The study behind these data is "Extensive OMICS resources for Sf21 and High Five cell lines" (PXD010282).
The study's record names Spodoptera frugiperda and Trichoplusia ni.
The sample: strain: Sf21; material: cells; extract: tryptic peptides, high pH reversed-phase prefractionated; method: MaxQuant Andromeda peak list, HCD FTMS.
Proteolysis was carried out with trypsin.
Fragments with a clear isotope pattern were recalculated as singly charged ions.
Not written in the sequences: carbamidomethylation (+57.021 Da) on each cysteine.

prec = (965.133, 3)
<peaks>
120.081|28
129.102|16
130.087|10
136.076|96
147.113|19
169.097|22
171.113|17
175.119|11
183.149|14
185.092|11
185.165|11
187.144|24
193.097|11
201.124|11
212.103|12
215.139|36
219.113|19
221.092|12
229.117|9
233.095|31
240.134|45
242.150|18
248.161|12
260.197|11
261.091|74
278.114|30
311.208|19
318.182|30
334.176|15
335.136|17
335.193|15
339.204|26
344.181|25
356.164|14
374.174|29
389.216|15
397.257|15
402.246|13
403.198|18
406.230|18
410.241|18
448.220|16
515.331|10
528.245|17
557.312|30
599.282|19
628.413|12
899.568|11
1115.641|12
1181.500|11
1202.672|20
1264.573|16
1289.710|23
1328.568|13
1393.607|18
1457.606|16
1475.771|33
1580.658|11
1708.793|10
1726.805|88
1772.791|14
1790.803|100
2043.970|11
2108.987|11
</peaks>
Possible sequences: {"IGYNPAAVAFVPISGW[Dioxidation]HGDNM[Oxidation]LEASTK": 0.35}
Precursor neutral mass: 2892.377 Da
Annotation:
<peaks>
120.081|28 imm. F
129.102|16 y1-H2O
130.087|10 y1-NH3
136.076|96 imm. Y
147.113|19 y1
169.097|22 n/a
171.113|17 b2
175.119|11 n/a
183.149|14 n/a
185.092|11 n/a
185.165|11 n/a
187.144|24 n/a
193.097|11 n/a
201.124|11 n/a
212.103|12 n/a
215.139|36 n/a
219.113|19 n/a
221.092|12 n/a
229.117|9 n/a
233.095|31 n/a
240.134|45 internal PAA
242.150|18 internal AAV
248.161|12 y2
260.197|11 n/a
261.091|74 n/a
278.114|30 n/a
311.208|19 n/a
318.182|30 internal VAF
334.176|15 b3
335.136|17 internal GYN
335.193|15 y3
339.204|26 internal PAAV
344.181|25 n/a
356.164|14 n/a
374.174|29 n/a
389.216|15 internal AVAF
397.257|15 n/a
402.246|13 n/a
403.198|18 n/a
406.230|18 y4
410.241|18 internal PAAVA
448.220|16 b4
515.331|10 n/a
528.245|17 b5-NH3
557.312|30 internal PAAVAF
599.282|19 b6-NH3
628.413|12 n/a
899.568|11 n/a
1115.641|12 n/a
1181.500|11 n/a
1202.672|20 n/a
1264.573|16 n/a
1289.710|23 n/a
1328.568|13 n/a
1393.607|18 n/a
1457.606|16 n/a
1475.771|33 n/a
1580.658|11 y14
1708.793|10 n/a
1726.805|88 y16-CH4SO
1772.791|14 y16-H2O
1790.803|100 y16
2043.970|11 y19-CH4SO
2108.987|11 n/a
</peaks>